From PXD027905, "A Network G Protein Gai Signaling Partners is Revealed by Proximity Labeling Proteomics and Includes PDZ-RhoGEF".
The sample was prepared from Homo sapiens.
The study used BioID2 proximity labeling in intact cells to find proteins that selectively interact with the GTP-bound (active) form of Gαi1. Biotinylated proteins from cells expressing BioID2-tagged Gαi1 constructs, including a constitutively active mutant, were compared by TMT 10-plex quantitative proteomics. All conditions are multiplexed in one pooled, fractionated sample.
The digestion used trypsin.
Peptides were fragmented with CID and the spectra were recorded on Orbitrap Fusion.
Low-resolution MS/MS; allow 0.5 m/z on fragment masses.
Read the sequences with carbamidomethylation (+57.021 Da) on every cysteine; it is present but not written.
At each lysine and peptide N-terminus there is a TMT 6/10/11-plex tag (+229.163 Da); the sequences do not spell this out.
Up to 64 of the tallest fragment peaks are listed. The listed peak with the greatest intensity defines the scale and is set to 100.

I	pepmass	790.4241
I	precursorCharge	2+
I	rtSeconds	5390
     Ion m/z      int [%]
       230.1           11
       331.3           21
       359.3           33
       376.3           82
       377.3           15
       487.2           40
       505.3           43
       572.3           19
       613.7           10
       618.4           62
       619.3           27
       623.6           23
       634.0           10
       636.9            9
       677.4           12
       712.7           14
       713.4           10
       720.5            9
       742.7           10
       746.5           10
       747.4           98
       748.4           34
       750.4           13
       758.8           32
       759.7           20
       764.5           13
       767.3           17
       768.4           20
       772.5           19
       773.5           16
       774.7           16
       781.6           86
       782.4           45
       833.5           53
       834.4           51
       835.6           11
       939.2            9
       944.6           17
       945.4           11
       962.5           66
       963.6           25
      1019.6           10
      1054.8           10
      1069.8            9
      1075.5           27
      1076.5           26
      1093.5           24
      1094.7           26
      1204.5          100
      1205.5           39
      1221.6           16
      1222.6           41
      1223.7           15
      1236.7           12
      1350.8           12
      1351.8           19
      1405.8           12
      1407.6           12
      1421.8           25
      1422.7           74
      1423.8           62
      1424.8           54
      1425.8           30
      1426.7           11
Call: EQMESQLEK (secure, 99%)
PTMs: only the fixed ones
Elemental formula: C61[13C]8H116N14[15N]2O23S
Mass error: +0.5 ppm
Intensity explained: 50%
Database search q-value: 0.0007
Source protein: Disks large homolog 5 (DLG5, Q8TDM6)
Residues: 584-592
Species: Homo sapiens
Residues the ladder does not order: none
Matched peaks: y1+ +K (376.3), y2+ +E (505.3), y3+ +L (618.4), y4+ +Q (746.5), y5+ +S (833.5), y6+ +E (962.5), y7+ +M (1093.5), y8+ +Q (1221.6), b1+ +E (359.3), b2+ +Q (487.2), b4+ +ME (747.4), b7+ +SQL (1075.5), b8+ +E (1204.5), a1+ (331.3), parent-H2O++ (781.6), y1+ 13C (377.3), y3+ 13C (619.3), b4+ 13C (748.4), y6+ 13C (963.6), b8+ 13C (1205.5)